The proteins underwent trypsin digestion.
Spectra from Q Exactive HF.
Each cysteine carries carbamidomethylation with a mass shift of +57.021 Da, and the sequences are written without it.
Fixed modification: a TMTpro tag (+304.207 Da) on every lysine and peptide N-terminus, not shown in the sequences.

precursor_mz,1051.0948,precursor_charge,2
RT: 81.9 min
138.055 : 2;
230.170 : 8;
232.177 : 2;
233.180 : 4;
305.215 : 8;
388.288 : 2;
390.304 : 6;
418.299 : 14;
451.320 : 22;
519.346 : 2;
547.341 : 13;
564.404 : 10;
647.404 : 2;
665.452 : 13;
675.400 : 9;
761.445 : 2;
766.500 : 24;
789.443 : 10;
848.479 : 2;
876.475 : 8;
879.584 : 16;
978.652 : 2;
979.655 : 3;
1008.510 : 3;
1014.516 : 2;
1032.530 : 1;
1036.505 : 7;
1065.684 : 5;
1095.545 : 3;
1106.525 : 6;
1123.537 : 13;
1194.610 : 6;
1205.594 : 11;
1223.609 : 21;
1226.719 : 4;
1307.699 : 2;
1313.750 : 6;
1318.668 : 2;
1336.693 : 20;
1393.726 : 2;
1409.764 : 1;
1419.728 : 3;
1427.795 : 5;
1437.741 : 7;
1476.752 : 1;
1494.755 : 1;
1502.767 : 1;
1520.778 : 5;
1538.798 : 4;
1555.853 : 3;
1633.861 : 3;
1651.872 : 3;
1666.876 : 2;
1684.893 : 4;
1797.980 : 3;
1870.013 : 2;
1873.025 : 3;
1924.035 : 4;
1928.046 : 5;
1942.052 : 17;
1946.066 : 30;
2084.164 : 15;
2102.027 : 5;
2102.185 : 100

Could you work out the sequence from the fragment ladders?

The neutral mass is 2100.175 Da for the 2+ precursor at m/z 1051.0948.

Beginning at water plus a proton (19.018), read the y ions from the C-terminus:
y1 451.320: +432.302 = K(+304.21)
y2 564.404: +113.084 = L/I
y3 665.452: +101.048 = T
y4 766.500: +101.048 = T
y5 879.584: +113.084 = L/I
y6 978.652: +99.068 = V
y7 1065.684: +87.032 = S
Gap from the last y ion to MH+: 1035.50 = an unread stretch

b-ion ladder, read starting at the N-terminus, from a single proton (1.007):
b1 418.299: +417.292 = L/I with the terminal +304.21
b2 547.341: +129.042 = E
b3 675.400: +128.059 = Q
b4 789.443: +114.043 = N
b5 876.475: +87.032 = S
b6 1036.505: +160.030 = C(+57.02)
b7 1123.537: +87.032 = S

The match is the peptide LEQNSCSVITTLK. Its calculated mass is 2100.175 Da. The steps do not tell L from I, so the letters chosen there are not shown by the ladders.

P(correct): 0.99
Explained peaks: 766.500 is y4; 451.320 is y1; 879.584 is y5; 418.299 is b1; 665.452 is y3; 1123.537 is b7; 547.341 is b2; 564.404 is y2; 789.443 is b4; 675.400 is b3; 876.475 is b5; 305.215 is intact tag; 1036.505 is b6; 390.304 is a1; 1065.684 is y7; 1008.510 is a6; 1095.545 is a7; 1318.668 is b9-NH3; 647.404 is a3; 761.445 is a4; 1666.876 is y12-NH3; 848.479 is a5; 978.652 is y6; 519.346 is a2; 1409.764 is y10-NH3